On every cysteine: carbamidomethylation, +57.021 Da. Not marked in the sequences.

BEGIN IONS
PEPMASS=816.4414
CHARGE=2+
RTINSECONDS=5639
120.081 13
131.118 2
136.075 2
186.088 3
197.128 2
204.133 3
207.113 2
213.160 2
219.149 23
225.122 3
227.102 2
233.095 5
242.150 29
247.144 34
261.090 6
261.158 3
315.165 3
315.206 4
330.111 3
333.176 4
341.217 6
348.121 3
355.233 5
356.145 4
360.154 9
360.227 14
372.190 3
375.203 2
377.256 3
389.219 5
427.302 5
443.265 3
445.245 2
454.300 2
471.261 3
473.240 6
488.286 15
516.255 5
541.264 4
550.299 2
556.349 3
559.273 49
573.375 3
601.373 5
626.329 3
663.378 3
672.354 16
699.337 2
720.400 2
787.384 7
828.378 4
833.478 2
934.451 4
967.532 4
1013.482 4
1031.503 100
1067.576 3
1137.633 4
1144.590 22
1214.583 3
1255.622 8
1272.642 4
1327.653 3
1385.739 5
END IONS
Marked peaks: y2 at 204.133, y3 at 333.176, y5 at 559.273, y6 at 672.354, y7 at 787.384, y8 at 934.451, y9 at 1031.503, y9^2 at 516.255, y10 at 1144.590, y11 at 1272.642, y12 at 1385.739, b2 at 247.144, b3 at 360.227, b4 at 488.286, b5 at 601.373, y3-H2O at 315.165, y5-H2O at 541.264, y9-H2O at 1013.482, y11-NH3 at 1255.622, b4-NH3 at 471.261, a2 at 219.149, a5 at 573.375, internal-VI at 213.160, internal-PE at 227.102, internal-IQ at 242.150, internal-VIQ at 341.217, internal-IQL at 355.233, internal-PEE at 356.145, internal-PFD at 360.154, internal-VIQL at 454.300, internal-LPFD at 473.240, internal-PFDLPE at 699.337, imm(F) at 120.081
Proposed peptide: FVIQLPFDLPEEGK
Chance of being right: 99%
PTMs: none; Monoisotopic mass: 1630.8607 Da; Precursor mass error: +4.6 ppm; Explained intensity: 81%; Neutral mass: 1630.868 Da; Order not shown by the fragments: F1-V2, P10-E11, G13-K14

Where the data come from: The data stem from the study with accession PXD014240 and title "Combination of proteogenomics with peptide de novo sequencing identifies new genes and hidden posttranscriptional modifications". Material from Sordaria macrospora was analysed. Sample conditions: strain: R19027 (wild type); genotype: wild type; genome: PRJNA391581; material: mycelium; time: 7 days; medium: BMM liquid medium; method: trypsin digestion, pH 8. Digestion of the proteins employed trypsin.